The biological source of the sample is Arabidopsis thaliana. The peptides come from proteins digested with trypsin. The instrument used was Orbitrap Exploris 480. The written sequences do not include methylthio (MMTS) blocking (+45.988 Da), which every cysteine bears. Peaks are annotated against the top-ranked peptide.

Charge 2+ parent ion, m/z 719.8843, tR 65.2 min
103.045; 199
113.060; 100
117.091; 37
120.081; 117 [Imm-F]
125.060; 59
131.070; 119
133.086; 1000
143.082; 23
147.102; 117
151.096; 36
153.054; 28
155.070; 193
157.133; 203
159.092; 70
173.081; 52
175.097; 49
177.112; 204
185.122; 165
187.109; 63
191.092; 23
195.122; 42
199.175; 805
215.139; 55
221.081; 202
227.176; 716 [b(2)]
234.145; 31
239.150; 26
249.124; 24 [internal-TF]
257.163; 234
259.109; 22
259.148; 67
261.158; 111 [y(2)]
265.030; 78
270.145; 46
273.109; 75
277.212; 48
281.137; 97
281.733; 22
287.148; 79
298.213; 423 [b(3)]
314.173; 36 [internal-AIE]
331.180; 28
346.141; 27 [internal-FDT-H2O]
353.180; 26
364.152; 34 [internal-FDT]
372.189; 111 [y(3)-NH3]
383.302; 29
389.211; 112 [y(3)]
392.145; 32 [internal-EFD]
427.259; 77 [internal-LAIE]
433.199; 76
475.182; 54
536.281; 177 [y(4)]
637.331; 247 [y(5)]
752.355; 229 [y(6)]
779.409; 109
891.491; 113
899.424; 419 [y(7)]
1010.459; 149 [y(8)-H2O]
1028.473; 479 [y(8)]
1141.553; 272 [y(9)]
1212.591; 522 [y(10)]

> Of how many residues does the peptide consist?
Length: 12 residues.

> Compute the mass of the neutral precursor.
From (m/z − 1.00728) × 2 we get 1437.754 Da.

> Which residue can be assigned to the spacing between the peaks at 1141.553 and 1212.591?
Gap of 71.038 observed, consistent with residue mass 71.037 for alanine (A).

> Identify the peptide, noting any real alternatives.
* ILAIEFDTFQNK (0.99)